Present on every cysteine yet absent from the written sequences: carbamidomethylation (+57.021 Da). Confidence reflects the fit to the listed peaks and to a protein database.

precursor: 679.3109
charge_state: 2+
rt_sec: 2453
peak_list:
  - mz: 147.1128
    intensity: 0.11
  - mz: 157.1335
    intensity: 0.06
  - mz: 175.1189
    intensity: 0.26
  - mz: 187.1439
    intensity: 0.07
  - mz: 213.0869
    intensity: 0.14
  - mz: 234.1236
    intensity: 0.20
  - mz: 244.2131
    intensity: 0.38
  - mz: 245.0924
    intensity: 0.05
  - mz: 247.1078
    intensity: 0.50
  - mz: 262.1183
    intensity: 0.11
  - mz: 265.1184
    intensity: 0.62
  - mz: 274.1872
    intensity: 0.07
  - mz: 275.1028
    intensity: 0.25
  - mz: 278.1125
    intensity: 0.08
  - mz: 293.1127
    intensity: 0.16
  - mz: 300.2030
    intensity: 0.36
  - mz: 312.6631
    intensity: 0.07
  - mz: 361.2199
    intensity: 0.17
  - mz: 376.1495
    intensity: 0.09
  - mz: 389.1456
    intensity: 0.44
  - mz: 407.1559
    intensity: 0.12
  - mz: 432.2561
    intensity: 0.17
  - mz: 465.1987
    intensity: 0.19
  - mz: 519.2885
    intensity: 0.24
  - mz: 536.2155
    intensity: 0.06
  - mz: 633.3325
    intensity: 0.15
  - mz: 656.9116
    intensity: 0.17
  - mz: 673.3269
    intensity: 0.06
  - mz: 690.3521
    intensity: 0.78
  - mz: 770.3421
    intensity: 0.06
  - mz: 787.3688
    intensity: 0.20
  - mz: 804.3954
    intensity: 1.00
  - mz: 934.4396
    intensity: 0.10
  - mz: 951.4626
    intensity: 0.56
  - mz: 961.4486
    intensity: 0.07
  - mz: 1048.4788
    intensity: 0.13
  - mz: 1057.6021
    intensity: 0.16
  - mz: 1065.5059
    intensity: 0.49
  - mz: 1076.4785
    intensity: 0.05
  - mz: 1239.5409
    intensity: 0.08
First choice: EYNFNGNSASVR
Match confidence: 0.99
Lower-ranked matches: none in contention
Modified residues: none
Formula: C57H84N18O21
Monoisotopic mass: 1356.6058 Da
Intensity explained: 71%
Protein: Uncharacterized protein (EHI_180410, C4M290)
Position in protein: 73-84
Taxon: Entamoeba histolytica
Order not shown by the fragments: E1-Y2
Fragment ions: y1 at 175.1189, internal-NF-CO at 234.1236, internal-NF at 262.1183, a2 at 265.1184, y2 at 274.1872, b2-H2O at 275.1028, internal-YN at 278.1125, b2 at 293.1127, y3 at 361.2199, b3-H2O at 389.1456, b3 at 407.1559, y4 at 432.2561, y5 at 519.2885, b4-H2O at 536.2155, y6 at 633.3325, y7-NH3 at 673.3269, y7 at 690.3521, y8-NH3 at 787.3688, y8 at 804.3954, y9-NH3 at 934.4396, y9 at 951.4626, y10-NH3 at 1048.4788, y10 at 1065.5059

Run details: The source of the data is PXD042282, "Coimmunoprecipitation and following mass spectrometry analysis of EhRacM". Biological source: Entamoeba histolytica HM-1:IMSS. Sample conditions: strain: HM-1:IMSS; material: trophozoites; genotype: empty vector (pEhEx-HA mock); treatment: DSP crosslinking; medium: BIS medium; extract: anti-HA co-immunoprecipitation eluate. Digestion of the proteins employed trypsin. MS instrument: Orbitrap Fusion Lumos.